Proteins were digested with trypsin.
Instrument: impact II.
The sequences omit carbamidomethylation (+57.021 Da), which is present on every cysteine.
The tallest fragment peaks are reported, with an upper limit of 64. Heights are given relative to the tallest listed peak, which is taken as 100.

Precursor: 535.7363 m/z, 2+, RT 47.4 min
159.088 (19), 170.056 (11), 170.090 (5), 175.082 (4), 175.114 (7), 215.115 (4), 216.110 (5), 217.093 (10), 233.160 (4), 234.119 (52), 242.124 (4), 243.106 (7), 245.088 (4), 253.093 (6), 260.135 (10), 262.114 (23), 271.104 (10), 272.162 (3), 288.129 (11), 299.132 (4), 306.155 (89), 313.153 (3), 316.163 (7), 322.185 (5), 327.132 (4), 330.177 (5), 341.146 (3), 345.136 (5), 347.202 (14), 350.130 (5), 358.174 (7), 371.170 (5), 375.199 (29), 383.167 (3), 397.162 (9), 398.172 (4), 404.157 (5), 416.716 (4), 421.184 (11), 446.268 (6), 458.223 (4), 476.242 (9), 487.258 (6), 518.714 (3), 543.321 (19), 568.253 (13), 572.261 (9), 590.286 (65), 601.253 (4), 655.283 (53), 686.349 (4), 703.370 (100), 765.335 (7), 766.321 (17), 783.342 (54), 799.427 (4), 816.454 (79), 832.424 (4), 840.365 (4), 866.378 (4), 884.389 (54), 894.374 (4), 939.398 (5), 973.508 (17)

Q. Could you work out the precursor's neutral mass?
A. M = (m/z − 1.00728) × 2 = 1069.458 Da.

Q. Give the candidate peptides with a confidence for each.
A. WTQSFDMR
Match confidence: 99%

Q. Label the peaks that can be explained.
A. [(306.155, "y2"), (884.389, "y7"), (783.342, "y6"), (655.283, "y5"), (766.321, "y6-NH3"), (568.253, "y4"), (421.184, "y3"), (260.135, "a2"), (404.157, "y3-NH3"), (866.378, "y7-H2O"), (383.167, "y6-H2O^2")]

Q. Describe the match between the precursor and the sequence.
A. Since the calculated m/z is 535.7398, the error works out to -6.6 ppm.

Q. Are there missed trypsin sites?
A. No.